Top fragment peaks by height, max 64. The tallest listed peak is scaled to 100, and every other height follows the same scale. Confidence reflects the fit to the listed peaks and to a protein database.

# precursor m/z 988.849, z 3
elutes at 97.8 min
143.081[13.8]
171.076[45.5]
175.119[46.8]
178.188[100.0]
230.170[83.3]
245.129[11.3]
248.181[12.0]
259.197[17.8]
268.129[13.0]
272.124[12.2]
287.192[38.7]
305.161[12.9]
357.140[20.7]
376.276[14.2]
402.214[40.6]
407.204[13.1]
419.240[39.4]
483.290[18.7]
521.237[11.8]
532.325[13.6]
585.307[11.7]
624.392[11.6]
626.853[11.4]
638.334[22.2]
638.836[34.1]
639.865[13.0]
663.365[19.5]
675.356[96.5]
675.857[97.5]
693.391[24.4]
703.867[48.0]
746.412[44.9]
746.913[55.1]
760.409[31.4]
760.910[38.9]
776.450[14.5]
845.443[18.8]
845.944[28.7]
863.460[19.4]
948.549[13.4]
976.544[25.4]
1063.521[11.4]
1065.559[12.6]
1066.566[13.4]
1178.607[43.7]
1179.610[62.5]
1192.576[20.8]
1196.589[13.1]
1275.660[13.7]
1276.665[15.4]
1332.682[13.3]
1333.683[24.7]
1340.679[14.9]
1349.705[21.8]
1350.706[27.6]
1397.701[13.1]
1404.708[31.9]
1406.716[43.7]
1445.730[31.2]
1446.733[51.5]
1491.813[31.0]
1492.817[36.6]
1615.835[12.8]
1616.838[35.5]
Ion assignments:
y1+ +R 175.119
y3+ +PF 419.240
y4+ +L 532.325
y5+ +M 663.365
y6+ +L 776.450
y9+ +GTM 1065.559
y10+ +P(ox) 1178.607
y11+ +P 1275.660
y11++ 638.334
y12+ +G 1332.682
y13+ +P(ox) 1445.730
y15+ +GL 1615.835
b1+ +(tmt)-G 287.192
b12+ 1349.705
b12++ 675.356
b13+ +G 1406.716
b13++ 703.867
b14++ +L 760.409
b16++ +P(ox)G 845.443
y2-NH3+ 305.161
y3-NH3+ 402.214
b5-NH3+ 693.391
b7-NH3+ 863.460
b8-NH3+ 976.544
a1+ 259.197
int. PP(ox)G 268.129
int. P(ox)GT 272.124
int. P(ox)GAD 357.140
whole tag 230.170
y11++ M+1 638.836
b12++ M+1 675.857
b14++ M+1 760.910
b16++ M+1 845.944
y9+ M+1 1066.566
y10+ M+1 1179.610
y11+ M+1 1276.665
b12+ M+1 1350.706
y13+ M+1 1446.733
Candidate: (tmt)-GPP(ox)GRP(ox)GLP(ox)GADGLP(ox)GPP(ox)GTMLMLPFR (medium, 70%)
Precursor neutral mass: 2963.525 Da

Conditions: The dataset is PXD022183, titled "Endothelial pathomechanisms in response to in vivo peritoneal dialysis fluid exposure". In terms of species, the sample is from Homo sapiens. Digestion protease: trypsin. Spectra from Q Exactive, fragmentation method HCD.